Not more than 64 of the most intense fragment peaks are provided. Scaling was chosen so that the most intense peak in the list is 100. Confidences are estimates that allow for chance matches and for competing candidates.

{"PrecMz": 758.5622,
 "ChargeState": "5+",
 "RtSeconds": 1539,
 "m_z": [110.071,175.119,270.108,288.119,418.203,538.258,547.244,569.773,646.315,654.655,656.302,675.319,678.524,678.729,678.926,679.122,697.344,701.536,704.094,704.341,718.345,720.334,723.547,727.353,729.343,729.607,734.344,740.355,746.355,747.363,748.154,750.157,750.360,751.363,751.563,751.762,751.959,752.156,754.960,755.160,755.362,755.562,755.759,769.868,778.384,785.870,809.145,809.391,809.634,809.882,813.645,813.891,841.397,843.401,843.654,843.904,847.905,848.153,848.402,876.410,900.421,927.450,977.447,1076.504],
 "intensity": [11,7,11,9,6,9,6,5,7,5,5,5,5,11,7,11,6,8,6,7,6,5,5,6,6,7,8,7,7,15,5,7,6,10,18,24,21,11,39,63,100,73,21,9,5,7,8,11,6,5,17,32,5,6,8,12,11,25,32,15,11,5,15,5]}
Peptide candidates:
* GTEIHGQGRSQTSQAVTGGHTQIQAGSHTETVEQDR: strong
Modified residues: none
Elemental formula: C152H246N54O60
Precursor error: -3.0 ppm
Bonds covered: 15 of 35
From protein: Cornulin (CRNN, Q9UBG3)
Residues: 327-362
Observed mass: 3787.775 Da
Order not fixed by the main ion series: G1-E3, I4-H5, G6-Q14, T17-H20, T21-Q22, Q24-H28, Q34-D35
Peak assignments: imm(H) (110.07), y1 (175.12), b3-18 (270.11), b3 (288.12), y3 (418.20), b5 (538.26), y4 (547.24), y5 (646.32), y12-18^2 (656.30), y13-18^2 (720.33), y13^2 (729.34), b14^2 (734.34), b22^3 (740.36), y6 (747.36), prec-18^5 (754.96), prec-17^5 (755.16), prec-17^5+i (755.36), prec-17^5+2i (755.56), prec-17^5+3i (755.76), b15^2 (769.87), y14^2 (785.87), y15-17^2 (841.40), y7 (876.41), y16^2 (900.42), y8 (977.45), y20^2 (1076.50)

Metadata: Derived from Homo sapiens. The enzyme used for digestion was trypsin. Fragmentation: HCD.